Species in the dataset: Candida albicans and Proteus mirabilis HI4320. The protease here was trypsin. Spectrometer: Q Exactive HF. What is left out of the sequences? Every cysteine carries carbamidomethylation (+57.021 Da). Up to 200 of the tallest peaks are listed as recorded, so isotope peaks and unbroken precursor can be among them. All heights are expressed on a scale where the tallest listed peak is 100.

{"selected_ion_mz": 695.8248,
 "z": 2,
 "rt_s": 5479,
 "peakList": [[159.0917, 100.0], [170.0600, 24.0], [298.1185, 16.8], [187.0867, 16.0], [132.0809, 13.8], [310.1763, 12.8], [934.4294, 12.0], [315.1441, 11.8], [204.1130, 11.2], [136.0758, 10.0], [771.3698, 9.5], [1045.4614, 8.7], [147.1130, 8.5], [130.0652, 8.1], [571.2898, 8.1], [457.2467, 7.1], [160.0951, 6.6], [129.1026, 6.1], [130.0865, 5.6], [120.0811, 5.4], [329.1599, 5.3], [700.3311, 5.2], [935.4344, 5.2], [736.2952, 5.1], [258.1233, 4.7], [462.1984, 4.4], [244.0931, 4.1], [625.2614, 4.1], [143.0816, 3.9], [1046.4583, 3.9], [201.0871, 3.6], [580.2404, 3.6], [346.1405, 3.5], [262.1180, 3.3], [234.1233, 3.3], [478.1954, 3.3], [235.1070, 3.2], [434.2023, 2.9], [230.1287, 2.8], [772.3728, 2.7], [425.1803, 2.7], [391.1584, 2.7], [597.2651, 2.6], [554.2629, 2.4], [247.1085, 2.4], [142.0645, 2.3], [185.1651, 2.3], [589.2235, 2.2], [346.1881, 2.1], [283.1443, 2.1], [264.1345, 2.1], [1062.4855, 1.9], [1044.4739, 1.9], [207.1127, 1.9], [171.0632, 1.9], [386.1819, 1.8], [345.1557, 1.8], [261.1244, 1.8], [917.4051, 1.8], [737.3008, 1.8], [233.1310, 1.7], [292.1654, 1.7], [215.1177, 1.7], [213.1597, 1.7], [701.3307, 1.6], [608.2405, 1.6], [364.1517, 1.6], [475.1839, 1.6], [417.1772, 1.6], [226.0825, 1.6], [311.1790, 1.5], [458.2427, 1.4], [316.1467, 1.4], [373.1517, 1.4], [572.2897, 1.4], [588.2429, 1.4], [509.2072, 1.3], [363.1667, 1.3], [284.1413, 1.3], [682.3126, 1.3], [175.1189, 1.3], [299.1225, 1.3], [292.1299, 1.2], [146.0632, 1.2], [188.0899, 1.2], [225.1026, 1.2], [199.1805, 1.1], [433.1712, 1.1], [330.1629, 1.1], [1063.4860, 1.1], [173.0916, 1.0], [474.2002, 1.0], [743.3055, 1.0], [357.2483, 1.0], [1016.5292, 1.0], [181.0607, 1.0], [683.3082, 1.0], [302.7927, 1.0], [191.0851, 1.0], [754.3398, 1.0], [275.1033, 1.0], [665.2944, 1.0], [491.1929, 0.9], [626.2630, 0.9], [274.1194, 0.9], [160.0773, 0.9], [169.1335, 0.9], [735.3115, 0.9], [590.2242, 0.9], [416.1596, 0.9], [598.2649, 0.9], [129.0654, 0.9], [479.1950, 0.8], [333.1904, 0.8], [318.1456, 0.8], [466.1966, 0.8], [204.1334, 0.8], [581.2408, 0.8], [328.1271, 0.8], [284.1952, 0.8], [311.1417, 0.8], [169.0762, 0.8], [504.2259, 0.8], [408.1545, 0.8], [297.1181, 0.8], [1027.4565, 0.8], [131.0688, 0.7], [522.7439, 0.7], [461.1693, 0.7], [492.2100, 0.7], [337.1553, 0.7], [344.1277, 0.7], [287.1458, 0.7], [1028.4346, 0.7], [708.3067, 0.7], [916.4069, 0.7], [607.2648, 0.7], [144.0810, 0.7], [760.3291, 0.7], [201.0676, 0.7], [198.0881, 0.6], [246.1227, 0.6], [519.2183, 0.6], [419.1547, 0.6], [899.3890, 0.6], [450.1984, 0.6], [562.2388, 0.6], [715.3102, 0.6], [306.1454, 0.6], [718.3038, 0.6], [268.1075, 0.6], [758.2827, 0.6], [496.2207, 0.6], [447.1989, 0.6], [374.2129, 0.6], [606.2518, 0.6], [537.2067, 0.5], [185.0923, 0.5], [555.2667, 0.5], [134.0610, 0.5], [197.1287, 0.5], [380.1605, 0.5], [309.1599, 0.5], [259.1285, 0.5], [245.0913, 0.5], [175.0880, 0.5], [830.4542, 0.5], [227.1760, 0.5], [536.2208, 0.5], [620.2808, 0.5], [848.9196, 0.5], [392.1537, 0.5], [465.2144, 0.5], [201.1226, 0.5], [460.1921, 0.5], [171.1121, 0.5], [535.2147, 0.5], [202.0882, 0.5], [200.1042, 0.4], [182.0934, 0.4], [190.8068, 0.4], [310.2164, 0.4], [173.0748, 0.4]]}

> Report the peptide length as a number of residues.
The peptide has 11 residues.

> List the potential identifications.
1. AAWQYAENFYK	secure, 99%

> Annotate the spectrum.
120.0811 [F immonium], 129.1026 [y1-H2O], 130.0865 [y1-NH3], 136.0758 [Y immonium], 143.0816 [b2], 147.1130 [y1], 159.0917 [W immonium], 160.0951 [W immonium iso1], 173.0916 [internal-AE-CO], 201.0871 [internal-AE], 202.0882 [internal-AE iso1], 207.1127 [internal-YA-CO], 226.0825 [internal-EN-H2O], 230.1287 [internal-AW-CO], 234.1233 [internal-NF-CO], 235.1070 [internal-YA], 244.0931 [internal-EN], 258.1233 [internal-AW], 259.1285 [internal-AW iso1], 262.1180 [internal-NF], 264.1345 [internal-QY-CO], 283.1443 [internal-FY-CO], 292.1299 [internal-QY], 292.1654 [y2-H2O], 310.1763 [y2], 311.1417 [internal-FY], 311.1790 [y2 iso1], 315.1441 [internal-WQ], 316.1467 [internal-WQ iso1], 329.1599 [b3], 330.1629 [b3 iso1], 346.1405 [internal-YAE-H2O], 363.1667 [internal-QYA], 364.1517 [internal-YAE], 373.1517 [internal-ENF-H2O], 386.1819 [y6++], 391.1584 [internal-ENF], 425.1803 [internal-NFY], 457.2467 [y3], 462.1984 [internal-AENF], 478.1954 [internal-YAEN], 479.1950 [internal-YAEN iso1], 492.2100 [internal-QYAE], 522.7439 [y8-H2O++], 554.2629 [y4-NH3], 555.2667 [y4-NH3 iso1], 571.2898 [y4], 572.2897 [y4 iso1], 620.2808 [b5], 682.3126 [y5-H2O], 700.3311 [y5], 701.3307 [y5 iso1], 754.3398 [y6-NH3], 771.3698 [y6], 772.3728 [y6 iso1], 916.4069 [b8-H2O], 917.4051 [y7-NH3], 934.4294 [y7], 935.4344 [y7 iso1], 1044.4739 [y8-H2O], 1045.4614 [y8-NH3], 1046.4583 [y8-NH3 iso1], 1062.4855 [y8], 1063.4860 [y8 iso1]

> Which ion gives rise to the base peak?
At m/z 159.0917 the ion is W immonium, which denotes the immonium ion of tryptophan.

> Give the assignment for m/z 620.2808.
The peak at m/z 620.2808 comes from b5, that is, the first 5 residues (AAWQY), charge 1+.

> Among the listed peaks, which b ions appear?
b2, b3 and b5.